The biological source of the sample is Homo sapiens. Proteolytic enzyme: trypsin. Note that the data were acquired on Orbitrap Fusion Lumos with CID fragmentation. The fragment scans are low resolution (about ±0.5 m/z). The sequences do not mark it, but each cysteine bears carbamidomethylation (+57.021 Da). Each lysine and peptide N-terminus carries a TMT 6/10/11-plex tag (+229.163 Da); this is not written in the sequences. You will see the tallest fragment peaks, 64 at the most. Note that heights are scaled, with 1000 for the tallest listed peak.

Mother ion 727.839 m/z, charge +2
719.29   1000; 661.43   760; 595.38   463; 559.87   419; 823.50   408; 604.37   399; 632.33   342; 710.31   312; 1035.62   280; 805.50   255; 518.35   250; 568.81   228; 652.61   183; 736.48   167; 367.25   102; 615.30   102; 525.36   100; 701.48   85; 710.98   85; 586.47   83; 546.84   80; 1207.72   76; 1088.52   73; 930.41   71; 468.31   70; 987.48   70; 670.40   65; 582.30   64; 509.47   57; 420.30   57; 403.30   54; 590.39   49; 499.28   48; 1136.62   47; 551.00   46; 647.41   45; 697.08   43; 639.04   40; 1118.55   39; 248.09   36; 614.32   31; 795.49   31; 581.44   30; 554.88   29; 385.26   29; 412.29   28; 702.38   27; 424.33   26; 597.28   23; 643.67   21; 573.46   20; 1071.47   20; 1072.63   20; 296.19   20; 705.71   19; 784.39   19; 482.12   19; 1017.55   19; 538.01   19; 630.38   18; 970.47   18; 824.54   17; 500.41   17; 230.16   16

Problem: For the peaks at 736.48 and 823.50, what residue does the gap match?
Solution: With a residue mass of 87.03, serine (S) matches the gap of 87.02.

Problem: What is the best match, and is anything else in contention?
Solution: HTGPNSPDTAND [very strong, 99%]

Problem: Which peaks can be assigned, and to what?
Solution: 248.09 -> y2 | 420.30 -> y4 | 632.33 -> y6 | 930.41 -> y9 | 987.48 -> y10 | 1088.52 -> y11 | 367.25 -> b1 | 468.31 -> b2 | 525.36 -> b3 | 736.48 -> b5 | 823.50 -> b6 | 412.29 -> b6 2+ | 1035.62 -> b8 | 1136.62 -> b9 | 568.81 -> b9 2+ | 1207.72 -> b10 | 661.43 -> b11 2+ | 230.16 -> y2-H2O | 614.32 -> y6-H2O | 615.30 -> y6-NH3 | 970.47 -> y10-NH3 | 1071.47 -> y11-NH3 | 805.50 -> b6-H2O | 1017.55 -> b8-H2O | 1118.55 -> b9-H2O | 652.61 -> b11-H2O 2+ | 795.49 -> a6 | 518.35 -> b8 2+ or y5-NH3 | 604.37 -> b4-H2O or b10 2+ | 824.54 -> b6 iso1

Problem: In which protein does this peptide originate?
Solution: Heterogeneous nuclear ribonucleoprotein H (HNRNPH1, P31943), residues 99 to 110 (other genes whose proteins hold it: 1).

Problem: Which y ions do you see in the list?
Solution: y2, y4, y6, y9, y10 and y11.

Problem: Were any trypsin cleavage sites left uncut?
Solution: Zero missed sites.

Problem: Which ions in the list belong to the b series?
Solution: b1, b2, b3, b5, b6, b8, b9, b10 and b11.